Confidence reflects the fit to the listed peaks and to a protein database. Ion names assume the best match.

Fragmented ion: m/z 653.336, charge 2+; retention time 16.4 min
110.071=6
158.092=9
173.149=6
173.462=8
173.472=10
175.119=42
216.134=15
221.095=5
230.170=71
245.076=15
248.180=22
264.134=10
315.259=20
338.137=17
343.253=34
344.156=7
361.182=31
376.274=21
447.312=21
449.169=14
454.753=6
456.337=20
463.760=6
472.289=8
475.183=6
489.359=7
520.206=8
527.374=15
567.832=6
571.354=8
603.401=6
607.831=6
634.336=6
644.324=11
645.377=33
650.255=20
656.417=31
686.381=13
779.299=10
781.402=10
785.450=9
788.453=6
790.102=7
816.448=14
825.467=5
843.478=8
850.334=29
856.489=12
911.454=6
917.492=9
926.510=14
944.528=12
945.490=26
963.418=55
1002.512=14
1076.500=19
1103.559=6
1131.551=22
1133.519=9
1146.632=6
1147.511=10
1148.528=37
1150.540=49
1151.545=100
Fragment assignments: 175.119 y1 | 361.182 y3 | 650.255 y5 | 779.299 y6 | 850.334 y7 | 963.418 y8 | 343.253 b1 | 456.337 b2 | 527.374 b3 | 656.417 b4 | 816.448 b5 | 945.490 b6 | 1002.512 b7 | 1131.551 b8 | 158.092 y1-NH3 | 344.156 y3-NH3 | 315.259 a1 | 788.453 a5 | 917.492 a6 | 1103.559 a8 | 644.324 precursor-H2O 2+ | 230.170 intact tag
First choice: (tmt)-LLAEC(cam)EGER
Reliability: very high, 99%
Mods: a TMT 6/10/11-plex tag on the N-terminus and carbamidomethylation on C5; Monoisotopic mass: 1304.6597 Da; Bond coverage: 8 of 8; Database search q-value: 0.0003; Order not fixed by the main ion series: none

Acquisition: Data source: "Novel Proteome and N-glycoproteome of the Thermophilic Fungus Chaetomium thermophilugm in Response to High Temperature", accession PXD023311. The biological source of the sample is Thermochaetoides thermophila. Sample conditions: strain: CGMCC 3.17990; material: mycelium; medium: CCM medium; time: 3 days growth; temperature: 30, 50 and 55 °C mixed in one TMT set; fraction: 1. Digestion of the proteins employed trypsin. Mass spectrometer Q Exactive Plus, fragmentation HCD.